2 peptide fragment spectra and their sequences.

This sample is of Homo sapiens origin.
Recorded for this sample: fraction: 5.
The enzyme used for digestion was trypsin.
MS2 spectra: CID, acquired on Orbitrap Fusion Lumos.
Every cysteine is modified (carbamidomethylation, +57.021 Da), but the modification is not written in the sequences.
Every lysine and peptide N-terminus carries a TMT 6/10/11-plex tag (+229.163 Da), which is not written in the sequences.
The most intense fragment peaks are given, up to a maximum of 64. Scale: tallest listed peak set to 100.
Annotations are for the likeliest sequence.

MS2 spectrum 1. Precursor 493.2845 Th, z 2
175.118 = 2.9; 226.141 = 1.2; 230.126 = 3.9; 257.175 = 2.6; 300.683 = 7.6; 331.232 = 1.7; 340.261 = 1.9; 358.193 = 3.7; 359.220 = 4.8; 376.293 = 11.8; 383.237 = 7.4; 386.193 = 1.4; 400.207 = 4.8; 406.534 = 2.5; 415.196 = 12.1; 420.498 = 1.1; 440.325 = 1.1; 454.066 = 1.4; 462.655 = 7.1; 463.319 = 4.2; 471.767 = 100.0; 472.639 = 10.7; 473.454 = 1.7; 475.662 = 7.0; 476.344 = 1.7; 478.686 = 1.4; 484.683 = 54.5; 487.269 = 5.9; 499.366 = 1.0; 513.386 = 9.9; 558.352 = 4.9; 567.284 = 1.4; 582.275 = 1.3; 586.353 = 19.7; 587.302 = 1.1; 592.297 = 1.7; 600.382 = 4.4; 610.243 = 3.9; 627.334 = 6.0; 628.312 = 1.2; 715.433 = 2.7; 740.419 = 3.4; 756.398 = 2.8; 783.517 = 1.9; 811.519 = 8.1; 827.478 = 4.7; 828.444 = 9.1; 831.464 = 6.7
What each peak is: 175.118 = y1 +R; 627.334 = y6; 359.220 = b1 +E; 487.269 = b2 +Q; 586.353 = b3 +V; 740.419 = b5 +PG; 558.352 = a3
Top hit: EQVPGAR - probable, 90%
Modifications: only the fixed ones
Source protein: StAR-related lipid transfer protein 13 (STARD13, Q9Y3M8)

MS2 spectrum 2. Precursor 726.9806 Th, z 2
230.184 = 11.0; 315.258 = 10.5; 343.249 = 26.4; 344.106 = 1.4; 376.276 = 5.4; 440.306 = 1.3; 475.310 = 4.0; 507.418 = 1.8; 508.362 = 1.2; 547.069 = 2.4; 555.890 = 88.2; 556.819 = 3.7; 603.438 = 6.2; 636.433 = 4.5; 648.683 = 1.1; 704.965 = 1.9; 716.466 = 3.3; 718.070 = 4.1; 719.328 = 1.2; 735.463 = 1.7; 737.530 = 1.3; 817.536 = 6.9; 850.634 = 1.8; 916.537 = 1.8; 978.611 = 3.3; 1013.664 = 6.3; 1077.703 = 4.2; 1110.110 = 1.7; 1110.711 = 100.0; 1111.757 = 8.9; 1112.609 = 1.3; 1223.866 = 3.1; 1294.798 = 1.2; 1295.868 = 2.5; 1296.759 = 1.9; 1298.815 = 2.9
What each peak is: 376.276 = y1 +K; 716.466 = y4 +LQV; 817.536 = y5 +T; 1013.664 = y7 +PV; 1110.711 = y8 +P; 343.249 = b1 +L; 440.306 = b2 +P; 636.433 = b4 +PV; 978.611 = b7 +TLQ; 1077.703 = b8 +V; 315.258 = a1
Top hit: LPPVTLQVK - confident, 99%
Modifications: only the fixed ones
Source protein: Ladinin-1 (LAD1, O00515)